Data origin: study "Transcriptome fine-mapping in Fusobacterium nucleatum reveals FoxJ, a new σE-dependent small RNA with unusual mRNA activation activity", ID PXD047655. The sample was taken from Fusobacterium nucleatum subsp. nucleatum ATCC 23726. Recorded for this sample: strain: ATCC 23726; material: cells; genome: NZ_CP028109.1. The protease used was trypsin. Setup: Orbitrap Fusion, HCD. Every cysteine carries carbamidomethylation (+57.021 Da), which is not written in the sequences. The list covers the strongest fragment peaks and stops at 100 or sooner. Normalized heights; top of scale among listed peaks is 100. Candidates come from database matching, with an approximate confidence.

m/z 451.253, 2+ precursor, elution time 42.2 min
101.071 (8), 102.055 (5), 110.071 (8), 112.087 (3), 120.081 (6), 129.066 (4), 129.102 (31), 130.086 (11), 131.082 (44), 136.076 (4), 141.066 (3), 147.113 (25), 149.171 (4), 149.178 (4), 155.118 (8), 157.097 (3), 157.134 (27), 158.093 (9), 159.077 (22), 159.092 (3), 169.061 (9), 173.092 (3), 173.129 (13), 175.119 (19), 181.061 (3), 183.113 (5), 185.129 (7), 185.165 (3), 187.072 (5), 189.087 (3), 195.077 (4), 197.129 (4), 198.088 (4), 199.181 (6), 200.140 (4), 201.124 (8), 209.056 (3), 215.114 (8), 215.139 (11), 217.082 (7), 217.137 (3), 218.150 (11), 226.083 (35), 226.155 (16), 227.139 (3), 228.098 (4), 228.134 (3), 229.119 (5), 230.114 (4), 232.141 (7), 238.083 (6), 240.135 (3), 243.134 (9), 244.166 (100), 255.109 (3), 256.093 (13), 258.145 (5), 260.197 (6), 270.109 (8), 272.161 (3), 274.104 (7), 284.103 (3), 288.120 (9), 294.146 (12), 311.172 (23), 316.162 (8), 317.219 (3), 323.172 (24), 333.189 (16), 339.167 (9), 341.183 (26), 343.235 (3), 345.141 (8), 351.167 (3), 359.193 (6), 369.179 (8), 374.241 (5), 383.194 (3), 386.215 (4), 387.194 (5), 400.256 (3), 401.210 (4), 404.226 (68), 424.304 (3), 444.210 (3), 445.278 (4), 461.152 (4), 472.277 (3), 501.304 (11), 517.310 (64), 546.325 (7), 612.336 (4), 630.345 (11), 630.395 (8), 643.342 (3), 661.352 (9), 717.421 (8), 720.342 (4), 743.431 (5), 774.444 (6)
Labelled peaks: y(1) at 147.113; y(2) at 244.166; y(3) at 343.235; y(4) at 400.256; y(5) at 501.304; y(6) at 630.345; y(7) at 743.431; b(2) at 159.077; b(3) at 272.161; y(1)-H2O at 129.102; y(1)-NH3 at 130.086; y(2)-H2O at 226.155; y(2)-NH3 at 227.139; y(6)-H2O at 612.336; b(2)-H2O at 141.066; b(4)-H2O at 383.194; a(2) at 131.082; internal TGV-H2O at 240.135; internal TGV at 258.145; internal ETG-H2O at 270.109; internal ETG at 288.120; imm. E at 102.055
Interpretation: SAIETGVPK
P(correct): 99%
Mods: none
Formula: C39H68N10O14
Calculated monoisotopic mass: 900.4916 Da
Cleavages seen: 7 of 8
Source protein: Ribonuclease J (rnj, D5RD58)
Residues: 455-463
Protein's organism: Fusobacterium nucleatum